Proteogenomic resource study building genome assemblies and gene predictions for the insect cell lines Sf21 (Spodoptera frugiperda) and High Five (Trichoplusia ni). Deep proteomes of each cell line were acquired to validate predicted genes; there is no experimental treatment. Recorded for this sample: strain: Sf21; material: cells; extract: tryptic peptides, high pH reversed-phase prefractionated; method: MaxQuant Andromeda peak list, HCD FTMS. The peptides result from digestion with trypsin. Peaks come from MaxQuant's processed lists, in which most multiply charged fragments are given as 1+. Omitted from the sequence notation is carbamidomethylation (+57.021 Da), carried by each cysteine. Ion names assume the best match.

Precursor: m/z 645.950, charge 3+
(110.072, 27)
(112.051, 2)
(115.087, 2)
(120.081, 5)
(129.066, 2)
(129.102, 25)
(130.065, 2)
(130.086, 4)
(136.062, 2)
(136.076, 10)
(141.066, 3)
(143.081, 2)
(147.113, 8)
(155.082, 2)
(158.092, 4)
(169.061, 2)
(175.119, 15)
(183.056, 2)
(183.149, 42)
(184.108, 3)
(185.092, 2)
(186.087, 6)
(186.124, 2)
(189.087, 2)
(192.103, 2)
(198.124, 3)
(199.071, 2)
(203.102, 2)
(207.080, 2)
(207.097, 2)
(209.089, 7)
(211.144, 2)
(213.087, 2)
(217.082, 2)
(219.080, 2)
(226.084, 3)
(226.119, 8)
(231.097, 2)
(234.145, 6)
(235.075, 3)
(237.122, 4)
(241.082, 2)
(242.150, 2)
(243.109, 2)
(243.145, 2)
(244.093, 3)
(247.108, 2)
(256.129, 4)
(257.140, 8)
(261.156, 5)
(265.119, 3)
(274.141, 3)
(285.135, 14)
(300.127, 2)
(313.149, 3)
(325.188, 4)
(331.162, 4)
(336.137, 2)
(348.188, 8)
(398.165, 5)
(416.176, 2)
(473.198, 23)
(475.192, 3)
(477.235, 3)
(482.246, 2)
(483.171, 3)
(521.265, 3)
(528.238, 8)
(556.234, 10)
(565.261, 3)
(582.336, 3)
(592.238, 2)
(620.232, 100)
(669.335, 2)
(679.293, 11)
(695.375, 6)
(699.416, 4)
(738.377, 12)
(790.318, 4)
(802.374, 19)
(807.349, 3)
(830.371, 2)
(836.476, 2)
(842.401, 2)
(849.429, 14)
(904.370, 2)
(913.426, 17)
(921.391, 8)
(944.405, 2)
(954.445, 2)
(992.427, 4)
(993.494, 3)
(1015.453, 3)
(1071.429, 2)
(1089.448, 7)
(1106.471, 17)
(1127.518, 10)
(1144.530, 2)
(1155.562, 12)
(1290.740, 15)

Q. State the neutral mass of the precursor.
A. The calculation (m/z − 1.00728) × 3 returns 1934.828 Da.

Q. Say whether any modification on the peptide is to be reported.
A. Yes, namely oxidation on M5.

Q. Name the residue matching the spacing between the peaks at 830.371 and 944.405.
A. The gap equals 114.034 and corresponds to asparagine (N), which has a residue mass of 114.043.

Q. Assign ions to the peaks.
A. 147.113 (y1), 234.145 (y2), 348.188 (y3), 477.235 (y4), 679.293 (y6), 807.349 (y7), 921.391 (y8), 992.427 (y9), 1106.471 (y10), 285.135 (b2), 416.176 (b3), 473.198 (b4), 620.232 (b5), 830.371 (b7), 944.405 (b8), 1015.453 (b9), 129.102 (y1-18), 130.086 (y1-17), 331.162 (y3-17), 790.318 (y7-17), 904.370 (y8-17), 1089.448 (y10-17), 398.165 (b3-18), 556.234 (b5-64), 257.140 (a2), 592.238 (a5), 802.374 (a7), 158.092 (int NA-28), 183.149 (int PI-28), 186.087 (int NA), 189.087 (int SE-28), 199.071 (int SE-18), 211.144 (int PI), 217.082 (int SE), 243.109 (int NQ), 244.093 (int QD), 325.188 (int PIN), 336.137 (int FMG), 483.171 (int FMGM(ox)), 110.072 (imm. H), 120.081 (imm. F)

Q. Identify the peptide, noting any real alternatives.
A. HFMGM(ox)PINANQDSENSK, probability 99%

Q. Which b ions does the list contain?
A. b2, b3, b4, b5, b7, b8 and b9.

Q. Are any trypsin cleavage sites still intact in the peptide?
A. The peptide contains none.